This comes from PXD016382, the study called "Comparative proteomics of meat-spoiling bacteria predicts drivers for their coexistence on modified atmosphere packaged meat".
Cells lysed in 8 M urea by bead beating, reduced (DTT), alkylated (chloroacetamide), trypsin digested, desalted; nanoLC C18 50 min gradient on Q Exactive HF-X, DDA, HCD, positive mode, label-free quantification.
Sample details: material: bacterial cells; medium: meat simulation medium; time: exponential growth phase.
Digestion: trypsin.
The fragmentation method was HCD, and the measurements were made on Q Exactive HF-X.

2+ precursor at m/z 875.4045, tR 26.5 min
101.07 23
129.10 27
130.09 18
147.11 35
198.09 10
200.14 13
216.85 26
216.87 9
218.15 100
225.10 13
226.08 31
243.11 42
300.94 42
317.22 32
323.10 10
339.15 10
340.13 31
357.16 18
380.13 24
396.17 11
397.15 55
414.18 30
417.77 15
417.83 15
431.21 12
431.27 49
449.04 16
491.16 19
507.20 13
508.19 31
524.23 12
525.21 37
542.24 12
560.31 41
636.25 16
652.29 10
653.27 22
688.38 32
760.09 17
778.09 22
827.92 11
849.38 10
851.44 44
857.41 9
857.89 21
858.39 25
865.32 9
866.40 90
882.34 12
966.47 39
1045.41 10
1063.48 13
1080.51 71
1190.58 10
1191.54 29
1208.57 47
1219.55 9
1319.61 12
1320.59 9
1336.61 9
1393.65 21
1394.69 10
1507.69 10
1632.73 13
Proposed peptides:
1) QNNGQQNDYQENVAK | very high, 99%
PTMs: none; Theoretical neutral mass: 1748.7714 Da; Precursor error: +13.2 ppm; Bond coverage: 13 of 14; Measured neutral mass: 1748.794 Da; Order not fixed by the main ion series: Q1-N2
Fragment assignments: y2 218.15, precursor-H2O 2+ 866.40, y9 1080.51, b4-NH3 397.15, y4 431.27, y10 1208.57, y7 851.44, b2 243.11, y5 560.31, y8 966.47, b5-NH3 525.21, y1 147.11, y6 688.38, y3 317.22, b2-NH3 226.08, b3-NH3 340.13, b4 414.18, y10-NH3 1191.54, y1-H2O 129.10, a1 101.07, b6-NH3 653.27, y12 1393.65, b3 357.16, y1-NH3 130.09, y9-NH3 1063.48, b2-H2O 225.10, y2-H2O 200.14, b5 542.24, b5-H2O 524.23, b8-NH3 882.34, y11-NH3 1319.61, b4-H2O 396.17, y10-H2O 1190.58, b6-H2O 652.29, b3-H2O 339.15, y13 1507.69, b9-NH3 1045.41, y11 1336.61